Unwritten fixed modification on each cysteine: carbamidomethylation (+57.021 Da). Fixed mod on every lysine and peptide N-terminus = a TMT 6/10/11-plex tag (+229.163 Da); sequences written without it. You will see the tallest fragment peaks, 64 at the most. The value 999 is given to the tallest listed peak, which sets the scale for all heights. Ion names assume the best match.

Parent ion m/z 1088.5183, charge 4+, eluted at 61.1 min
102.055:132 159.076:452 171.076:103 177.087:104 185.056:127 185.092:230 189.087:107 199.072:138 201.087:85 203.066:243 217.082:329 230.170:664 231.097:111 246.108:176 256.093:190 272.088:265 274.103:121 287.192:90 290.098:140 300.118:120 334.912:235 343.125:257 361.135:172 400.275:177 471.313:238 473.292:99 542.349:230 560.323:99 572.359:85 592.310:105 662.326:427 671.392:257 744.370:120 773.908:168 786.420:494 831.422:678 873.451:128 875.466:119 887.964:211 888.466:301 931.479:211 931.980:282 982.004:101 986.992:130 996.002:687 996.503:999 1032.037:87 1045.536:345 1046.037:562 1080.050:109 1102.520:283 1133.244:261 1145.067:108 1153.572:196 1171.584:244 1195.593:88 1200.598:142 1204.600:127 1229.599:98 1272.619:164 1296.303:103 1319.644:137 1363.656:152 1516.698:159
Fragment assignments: 102.055 is immonium E; 159.076 is y2-H2O; 171.076 is internal ST-H2O; 177.087 is y2; 185.056 is internal DS-H2O; 189.087 is internal ST; 199.072 is internal SE-H2O; 201.087 is internal AE; 203.066 is internal DS; 217.082 is internal SE; 230.170 is intact tag; 231.097 is internal ET; 246.108 is y3-H2O; 256.093 is internal ASD-H2O; 272.088 is internal DSS-H2O; 274.103 is internal ASD; 287.192 is b1; 290.098 is internal DSS; 361.135 is y4-H2O; 400.275 is b2; 471.313 is b3; 473.292 is internal KD; 542.349 is b4; 560.323 is internal DSK; 572.359 is internal DVK; 671.392 is b5; 773.908 is b12++; 786.420 is b6; 831.422 is b13++; 873.451 is b7; 887.964 is b14++; 888.466 is b14++ 13C; 931.479 is b15++; 931.980 is b15++ 13C; 986.992 is b16-H2O++; 996.002 is b16++; 996.503 is b16++ 13C; 1045.536 is b17++; 1046.037 is b17++ 13C; 1080.050 is b18-H2O++; 1102.520 is b10; 1145.067 is b19-NH3++; 1153.572 is b19++; 1195.593 is b20-NH3++
Top candidate: GLAAEDSGGDSKDLSEVSETTESTDVKDSSEASDSAS (90%)
Modified residues: only the fixed ones
Molecular formula: C167[13C]12H291N42[15N]3O79
Calculated monoisotopic mass: 4350.0450 Da
Explained intensity: 76%
Cleavages seen: 16 of 36
Species: Mus musculus
Neutral mass: 4350.044 Da

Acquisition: The specimen is from Mus musculus. Proteolysis was carried out with trypsin. Spectra from Q Exactive Plus, fragmentation method HCD.